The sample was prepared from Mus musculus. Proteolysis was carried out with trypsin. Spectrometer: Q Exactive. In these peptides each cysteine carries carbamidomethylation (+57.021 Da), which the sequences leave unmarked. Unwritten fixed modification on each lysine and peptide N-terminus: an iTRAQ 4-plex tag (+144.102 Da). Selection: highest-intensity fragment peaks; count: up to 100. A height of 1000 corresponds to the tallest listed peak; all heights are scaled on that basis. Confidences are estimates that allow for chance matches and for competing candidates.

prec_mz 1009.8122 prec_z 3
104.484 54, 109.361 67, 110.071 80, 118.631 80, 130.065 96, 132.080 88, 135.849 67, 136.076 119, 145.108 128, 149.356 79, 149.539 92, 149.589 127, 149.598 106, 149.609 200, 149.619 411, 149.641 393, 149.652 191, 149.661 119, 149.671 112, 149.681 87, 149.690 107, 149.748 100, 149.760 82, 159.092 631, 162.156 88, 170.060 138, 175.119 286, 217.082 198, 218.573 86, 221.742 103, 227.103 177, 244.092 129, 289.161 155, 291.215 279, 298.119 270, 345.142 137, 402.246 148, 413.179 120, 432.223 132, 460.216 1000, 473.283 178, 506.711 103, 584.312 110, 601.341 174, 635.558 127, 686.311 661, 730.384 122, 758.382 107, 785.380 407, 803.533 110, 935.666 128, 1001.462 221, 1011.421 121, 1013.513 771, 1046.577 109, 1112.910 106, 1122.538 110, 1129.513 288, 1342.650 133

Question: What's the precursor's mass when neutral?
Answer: It is 3026.415 Da, since (m/z − 1.00728) × 3 gives that value.

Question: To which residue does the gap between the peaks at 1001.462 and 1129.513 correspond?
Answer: The step is 128.051; glutamine (Q) has residue mass 128.059 and matches it.

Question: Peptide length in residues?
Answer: Residue count: 24.

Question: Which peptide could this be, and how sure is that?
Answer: EGEPEVTDQLEWQSNQPWEQALNR
Estimated probability: 99%
Other candidates: none

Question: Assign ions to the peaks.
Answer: 145.11 (intact tag) | 159.09 (W immonium) | 175.12 (y1) | 217.08 (int(TD)) | 227.10 (int(EP)) | 244.09 (int(DQ)) | 289.16 (y2) | 345.14 (int(TDQ)) | 402.25 (y3) | 413.18 (int(PWE)) | 432.22 (a3) | 460.22 (b3) | 473.28 (y4) | 584.31 (y5-NH3) | 601.34 (y5) | 686.31 (b5) | 730.38 (y6) | 785.38 (b6) | 1001.46 (b8) | 1013.51 (y8) | 1129.51 (b9) | 1342.65 (y11)

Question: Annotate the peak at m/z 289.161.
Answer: The peak at m/z 289.161 is y2: the last 2 residues (NR), charge 1+.

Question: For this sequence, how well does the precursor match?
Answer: The calculated m/z equals 1009.8115; accordingly, the error equals +0.7 ppm.

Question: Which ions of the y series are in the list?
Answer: y1, y2, y3, y4, y5, y6, y8 and y11.

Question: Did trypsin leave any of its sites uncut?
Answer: Zero.